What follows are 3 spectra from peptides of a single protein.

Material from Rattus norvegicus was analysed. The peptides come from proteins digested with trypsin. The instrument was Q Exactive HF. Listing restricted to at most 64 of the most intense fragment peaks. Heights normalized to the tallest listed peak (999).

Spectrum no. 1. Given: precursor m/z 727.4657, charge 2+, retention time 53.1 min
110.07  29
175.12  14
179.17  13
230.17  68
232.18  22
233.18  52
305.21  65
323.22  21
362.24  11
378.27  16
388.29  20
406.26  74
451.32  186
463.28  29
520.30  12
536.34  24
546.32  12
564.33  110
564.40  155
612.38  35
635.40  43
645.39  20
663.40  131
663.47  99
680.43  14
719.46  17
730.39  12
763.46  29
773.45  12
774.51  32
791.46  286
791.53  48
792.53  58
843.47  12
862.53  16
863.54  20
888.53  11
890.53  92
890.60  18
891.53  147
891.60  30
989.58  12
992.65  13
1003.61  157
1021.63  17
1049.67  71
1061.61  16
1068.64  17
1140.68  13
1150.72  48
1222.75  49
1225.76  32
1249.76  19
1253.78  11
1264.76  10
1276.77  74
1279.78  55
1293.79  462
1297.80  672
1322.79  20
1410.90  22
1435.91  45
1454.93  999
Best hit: [TMTpro]-TGTVQVLK[TMTpro], 0.99
Annotated peaks: 791.46 is b5; 451.32 is y1; 1003.61 is b7; 564.40 is y2; 663.40 is b4; 564.33 is b3; 663.47 is y3; 890.53 is b6; 406.26 is b1; 305.21 is cleaved tag; 791.53 is y4; 635.40 is a4; 774.51 is y4-17; 763.46 is a5; 463.28 is b2; 536.34 is a3; 645.39 is b4-18; 890.60 is y5; 862.53 is a6; 378.27 is a1; 546.32 is b3-18; 773.45 is b5-18

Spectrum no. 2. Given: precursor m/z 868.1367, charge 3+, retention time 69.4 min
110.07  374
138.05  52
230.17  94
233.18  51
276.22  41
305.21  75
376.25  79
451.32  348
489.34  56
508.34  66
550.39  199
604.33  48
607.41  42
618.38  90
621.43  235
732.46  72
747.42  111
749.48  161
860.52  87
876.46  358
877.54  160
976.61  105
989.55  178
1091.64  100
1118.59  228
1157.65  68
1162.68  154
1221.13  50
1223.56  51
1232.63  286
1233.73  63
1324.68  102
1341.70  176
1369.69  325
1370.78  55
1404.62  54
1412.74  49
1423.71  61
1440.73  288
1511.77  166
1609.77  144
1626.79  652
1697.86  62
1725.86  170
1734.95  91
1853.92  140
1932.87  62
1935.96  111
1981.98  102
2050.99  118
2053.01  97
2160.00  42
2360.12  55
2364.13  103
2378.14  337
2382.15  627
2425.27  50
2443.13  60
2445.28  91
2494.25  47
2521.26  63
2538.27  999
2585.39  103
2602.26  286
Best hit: [TMTpro]-ALEEEIENHAADVQQAVK[TMTpro], 0.99
Annotated peaks: 1626.79 is b12; 110.07 is imm H; 876.46 is b5; 451.32 is y1; 1369.69 is b9; 1440.73 is b10; 1232.63 is b8; 621.43 is y3; 1118.59 is b7; 550.39 is y2; 989.55 is b6; 1341.70 is a9; 1725.86 is b13; 1511.77 is b11; 749.48 is y4; 877.54 is y5; 1162.68 is y8; 1609.77 is b12-17; 1853.92 is b14; 747.42 is b4; 976.61 is y6; 1981.98 is b15; 1091.64 is y7; 2053.01 is b16; 618.38 is b3; 860.52 is y5-17; 376.25 is b1; 305.21 is cleaved tag; 732.46 is y4-17; 1697.86 is a13; 1423.71 is b10-17; 489.34 is b2; 1370.78 is y10; 1412.74 is a10

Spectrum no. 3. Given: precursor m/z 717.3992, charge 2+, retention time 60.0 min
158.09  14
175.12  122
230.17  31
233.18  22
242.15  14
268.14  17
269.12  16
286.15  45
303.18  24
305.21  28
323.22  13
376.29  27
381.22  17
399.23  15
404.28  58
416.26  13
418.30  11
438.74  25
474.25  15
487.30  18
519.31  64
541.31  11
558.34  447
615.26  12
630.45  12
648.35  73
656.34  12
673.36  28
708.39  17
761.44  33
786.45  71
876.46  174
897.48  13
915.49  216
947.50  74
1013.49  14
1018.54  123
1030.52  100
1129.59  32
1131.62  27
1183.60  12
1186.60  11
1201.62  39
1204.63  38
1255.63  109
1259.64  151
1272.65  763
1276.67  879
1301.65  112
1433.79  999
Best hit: [TMTpro]-VDEIDAAIQR, 0.99
Annotated peaks: 1433.79 is precursor; 558.34 is y5; 915.49 is y8; 876.46 is b5; 1018.54 is b7; 175.12 is y1; 1030.52 is y9; 947.50 is b6; 648.35 is b3; 786.45 is y7; 519.31 is b2; 404.28 is b1; 286.15 is y2-17; 761.44 is b4; 305.21 is cleaved tag; 673.36 is y6; 1131.62 is b8; 376.29 is a1; 303.18 is y2; 487.30 is y4; 708.39 is precursor-18(2+); 399.23 is y3-17; 1013.49 is y9-17; 158.09 is y1-17; 897.48 is y8-18; 416.26 is y3; 656.34 is y6-17; 541.31 is y5-17

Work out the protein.
Microtubule-actin cross-linking factor 1 (Macf1, D3ZHV2).